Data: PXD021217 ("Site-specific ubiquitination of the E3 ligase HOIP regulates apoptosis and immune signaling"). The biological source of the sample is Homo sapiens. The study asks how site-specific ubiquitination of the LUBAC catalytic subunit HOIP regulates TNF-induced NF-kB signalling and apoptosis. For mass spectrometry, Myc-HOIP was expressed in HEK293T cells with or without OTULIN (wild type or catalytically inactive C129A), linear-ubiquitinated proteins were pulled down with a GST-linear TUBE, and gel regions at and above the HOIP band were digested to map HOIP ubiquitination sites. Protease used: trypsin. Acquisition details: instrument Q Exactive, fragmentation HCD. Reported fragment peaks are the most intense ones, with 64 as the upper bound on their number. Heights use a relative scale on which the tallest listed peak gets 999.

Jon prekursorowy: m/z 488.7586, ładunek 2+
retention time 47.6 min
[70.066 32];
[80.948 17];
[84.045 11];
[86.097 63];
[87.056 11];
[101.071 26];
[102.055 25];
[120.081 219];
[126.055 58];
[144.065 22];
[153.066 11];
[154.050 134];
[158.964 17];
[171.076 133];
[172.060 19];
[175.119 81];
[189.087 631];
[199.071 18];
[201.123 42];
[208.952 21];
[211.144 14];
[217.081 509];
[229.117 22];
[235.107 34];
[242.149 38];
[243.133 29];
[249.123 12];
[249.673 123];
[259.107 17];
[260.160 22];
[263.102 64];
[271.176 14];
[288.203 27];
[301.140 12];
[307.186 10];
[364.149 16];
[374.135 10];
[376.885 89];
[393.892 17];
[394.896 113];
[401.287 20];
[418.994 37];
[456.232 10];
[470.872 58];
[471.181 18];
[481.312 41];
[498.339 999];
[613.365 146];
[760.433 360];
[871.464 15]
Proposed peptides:
1. SEFDPLLR (confident)
Mods: none
Formula: C44H69N11O14
Calculated monoisotopic mass: 975.5025 Da
Explained intensity: 77%
Cleavages seen: 6 of 7
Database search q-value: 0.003
Peptide ends: one end was not made by the enzyme
Fragment assignments: P immonium at 70.066, E-H2O immonium at 84.045, L/I immonium at 86.097, E immonium at 102.055, F immonium at 120.081, y1 at 175.119, a2 at 189.087, b2-H2O at 199.071, int. PL at 211.144, b2 at 217.081, int. FD-CO at 235.107, y4++ at 249.673, int. FD at 263.102, y2-NH3 at 271.176, y2 at 288.203, y5++ at 307.186, b3 at 364.149, y3 at 401.287, y4-NH3 at 481.312, y4 at 498.339, y5 at 613.365, y6 at 760.433, y7-H2O at 871.464